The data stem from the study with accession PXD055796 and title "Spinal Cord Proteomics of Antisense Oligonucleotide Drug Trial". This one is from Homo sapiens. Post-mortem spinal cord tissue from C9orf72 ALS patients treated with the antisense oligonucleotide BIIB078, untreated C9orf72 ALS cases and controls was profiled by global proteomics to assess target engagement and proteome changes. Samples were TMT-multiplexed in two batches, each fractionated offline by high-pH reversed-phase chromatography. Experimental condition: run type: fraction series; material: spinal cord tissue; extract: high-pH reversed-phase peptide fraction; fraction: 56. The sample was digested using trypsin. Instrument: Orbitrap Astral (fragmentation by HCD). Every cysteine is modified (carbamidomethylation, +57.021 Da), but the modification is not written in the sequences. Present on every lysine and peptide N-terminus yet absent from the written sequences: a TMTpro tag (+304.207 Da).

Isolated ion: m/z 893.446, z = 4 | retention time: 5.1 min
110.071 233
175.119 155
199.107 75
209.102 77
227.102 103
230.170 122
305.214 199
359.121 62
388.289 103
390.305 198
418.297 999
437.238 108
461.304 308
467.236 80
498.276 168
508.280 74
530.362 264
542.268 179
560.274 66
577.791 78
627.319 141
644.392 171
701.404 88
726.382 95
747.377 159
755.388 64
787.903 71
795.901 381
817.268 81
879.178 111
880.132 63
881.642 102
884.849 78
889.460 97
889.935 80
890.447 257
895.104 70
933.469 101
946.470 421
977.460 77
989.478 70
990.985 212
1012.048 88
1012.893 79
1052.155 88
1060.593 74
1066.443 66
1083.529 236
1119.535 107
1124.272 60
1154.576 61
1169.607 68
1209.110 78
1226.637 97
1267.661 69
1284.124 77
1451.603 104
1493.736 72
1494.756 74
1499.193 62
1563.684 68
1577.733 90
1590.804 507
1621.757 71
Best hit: LPECEADDGCPKPPEIAHGYVEHSVR - 99%
PTMs: only the fixed ones
Monoisotopic mass: 3569.7528 Da
Share of listed intensity explained: 70%
Bonds covered: 18 of 25
Protein: Haptoglobin (HP, P00738)
Residues: 83-108
Protein's organism: Homo sapiens
Observed mass: 3569.755 Da
Residues the ladder does not order: P2-E3, C4-E5, D8-C10, P14-E15, H23-V25
Matched peaks: 110.071: imm H; 175.119: y1; 199.107: int PE-CO; 209.102: int AH; 227.102: int PE; 305.214: intact tag; 359.121: int ADDG; 390.305: a1; 418.297: b1; 437.238: int PPEI; 498.276: y4; 530.362: int PK; 542.268: y9++; 577.791: y10++; 627.319: y5; 644.392: b3; 726.382: y6; 747.377: y13++; 795.901: y14++; 889.460: y7; 933.469: b5; 946.470: y8; 990.985: b12++; 1012.048: y15++; 1060.593: y16++; 1083.529: y9; 1119.535: b7; 1154.576: y10; 1209.110: b16++; 1226.637: y19++; 1267.661: y11; 1284.124: y20++; 1451.603: b10; 1493.736: y13; 1590.804: y14